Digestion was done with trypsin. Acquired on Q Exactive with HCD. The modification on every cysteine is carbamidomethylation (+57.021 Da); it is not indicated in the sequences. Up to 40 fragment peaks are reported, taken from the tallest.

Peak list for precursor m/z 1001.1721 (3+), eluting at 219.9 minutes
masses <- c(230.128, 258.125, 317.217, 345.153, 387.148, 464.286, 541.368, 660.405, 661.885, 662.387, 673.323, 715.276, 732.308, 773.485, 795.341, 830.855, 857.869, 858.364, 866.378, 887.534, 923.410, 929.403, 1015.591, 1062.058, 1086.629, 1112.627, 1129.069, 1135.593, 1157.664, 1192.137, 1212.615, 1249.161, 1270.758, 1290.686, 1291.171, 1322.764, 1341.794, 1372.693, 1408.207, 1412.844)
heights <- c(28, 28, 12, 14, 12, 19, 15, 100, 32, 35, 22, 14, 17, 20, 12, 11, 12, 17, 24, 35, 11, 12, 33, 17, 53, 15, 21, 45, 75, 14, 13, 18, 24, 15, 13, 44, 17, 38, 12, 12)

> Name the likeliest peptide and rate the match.
WASCNIFSTQDHAAAAIAAQNIPVFAVK
Match confidence: 0.99
Other contenders: none

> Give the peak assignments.
ion	m/z
y3	317.22
y4	464.29
y6	660.41
y7	773.49
y8	887.53
y9	1015.59
y10	1086.63
y11	1157.66
y12	1270.76
y13	1341.79
y21(2+)	1062.06
y22(2+)	1135.59
y23(2+)	1192.14
y24(2+)	1249.16
y26(2+)	1372.69
y27(2+)	1408.21
b2	258.13
b3	345.15
b6	732.31
b14(2+)	795.34
b15(2+)	830.86
b16(2+)	866.38
b6-NH3	715.28
b16-NH3(2+)	857.87
a2	230.13
b16-NH3(2+) M+1	858.36